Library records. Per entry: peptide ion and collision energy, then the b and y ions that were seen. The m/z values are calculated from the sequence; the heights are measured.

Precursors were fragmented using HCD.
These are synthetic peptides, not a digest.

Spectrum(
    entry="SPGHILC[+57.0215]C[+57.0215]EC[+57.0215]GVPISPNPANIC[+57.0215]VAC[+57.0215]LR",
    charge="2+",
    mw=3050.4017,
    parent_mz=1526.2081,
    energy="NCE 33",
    mass_to_charge=np.array([175.119, 379.172, 492.257, 519.271, 605.341, 765.371, 778.370, 792.903, 891.454, 1005.497, 1173.587, 1214.475, 1271.497, 1370.565, 1384.682, 1471.714, 1681.851, 1837.941]),
    y=np.array([193, 389, 352, 200, 208, 126, 233, 91, 113, 102, 355, 112, 207, 550, 507, 407, 999, 125]),
    ion=["y1", "b4", "b5", "y4", "b6", "b7", "y6", "y14^2", "y7", "y8", "y10", "b10", "b11", "b12", "y12", "y13", "y15", "y17"]
)

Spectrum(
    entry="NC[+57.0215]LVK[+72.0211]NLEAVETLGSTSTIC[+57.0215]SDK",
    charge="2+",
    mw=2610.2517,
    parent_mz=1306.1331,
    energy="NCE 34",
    mass_to_charge=np.array([147.113, 262.140, 349.172, 1055.467]),
    y=np.array([424, 672, 999, 590]),
    ion=["y1", "y2", "y3", "y10"]
)

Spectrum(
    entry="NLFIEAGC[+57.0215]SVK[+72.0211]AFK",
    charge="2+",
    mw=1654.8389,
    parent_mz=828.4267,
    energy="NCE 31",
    mass_to_charge=np.array([147.113, 228.134, 294.181, 365.218, 375.203, 488.287, 520.266, 565.334, 617.329, 664.403, 681.840, 745.388, 751.435, 755.374, 905.419, 911.466, 968.487, 1291.635]),
    y=np.array([553, 673, 101, 159, 999, 25, 35, 266, 49, 42, 66, 16, 204, 37, 8, 49, 112, 16]),
    ion=["y1", "b2", "y2", "y3", "b3", "b4", "y9^2", "y4", "b5", "y5", "b12^2", "b7", "y6", "b13^2", "b8", "y7", "y8", "b11"]
)

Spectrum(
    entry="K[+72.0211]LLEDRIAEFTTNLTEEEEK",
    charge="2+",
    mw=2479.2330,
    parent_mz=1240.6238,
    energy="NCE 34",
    mass_to_charge=np.array([147.113, 276.155, 314.207, 427.292, 534.241, 663.283, 764.331, 827.462, 940.546, 991.458, 1011.583, 1092.505, 1140.626, 1287.694, 1340.622, 1388.742, 1603.833, 1716.917]),
    y=np.array([590, 847, 606, 351, 512, 481, 704, 310, 224, 202, 326, 265, 999, 566, 241, 295, 529, 228]),
    ion=["y1", "y2", "b2", "b3", "y4", "y5", "y6", "b6", "b7", "y8", "b8", "y9", "b9", "b10", "y11", "b11", "b13", "b14"]
)

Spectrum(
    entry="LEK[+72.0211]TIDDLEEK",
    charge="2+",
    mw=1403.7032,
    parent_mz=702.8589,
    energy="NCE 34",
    mass_to_charge=np.array([147.113, 243.134, 276.155, 405.198, 431.214, 443.250, 518.282, 544.298, 581.796, 633.309, 748.336, 772.409, 861.420, 887.436, 962.468, 1162.584, 1291.626]),
    y=np.array([287, 298, 224, 138, 26, 302, 243, 52, 91, 223, 486, 18, 600, 54, 999, 497, 105]),
    ion=["y1", "b2", "y2", "y3", "y7^2", "b3", "y4", "b4", "y9^2", "y5", "y6", "b6", "y7", "b7", "y8", "y9", "y10"]
)

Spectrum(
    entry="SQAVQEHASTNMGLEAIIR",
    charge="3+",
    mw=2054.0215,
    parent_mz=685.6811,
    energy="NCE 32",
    mass_to_charge=np.array([175.119, 216.098, 287.135, 288.203, 301.187, 386.203, 401.287, 426.204, 451.760, 472.324, 577.265, 601.367, 714.451, 771.391, 771.472, 780.363, 884.954, 920.473, 938.433, 1016.556, 1204.635, 1275.673, 1412.731, 1541.774]),
    y=np.array([999, 614, 159, 394, 108, 88, 204, 199, 20, 179, 58, 346, 96, 105, 507, 47, 136, 224, 66, 60, 90, 47, 58, 52]),
    ion=["y1", "b2", "b3", "y2", "y5^2", "b4", "y3", "b8^2", "y8^2", "y4", "b11^2", "y5", "y6", "y14^2", "y7", "b7", "y16^2", "y17^2", "b9", "y9", "y11", "y12", "y13", "y14"]
)

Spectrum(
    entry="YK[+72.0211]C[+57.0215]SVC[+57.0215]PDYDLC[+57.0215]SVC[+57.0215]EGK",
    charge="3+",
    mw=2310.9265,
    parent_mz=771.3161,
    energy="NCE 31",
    mass_to_charge=np.array([147.113, 204.134, 296.642, 333.177, 364.187, 592.276, 611.249, 623.249, 839.339, 860.836, 1067.450, 1345.540, 1442.593]),
    y=np.array([999, 360, 37, 75, 323, 12, 22, 162, 20, 35, 239, 145, 31]),
    ion=["y1", "y2", "y5^2", "y3", "b2", "y5", "b4", "b9^2", "y7", "b13^2", "y9", "y11", "y12"]
)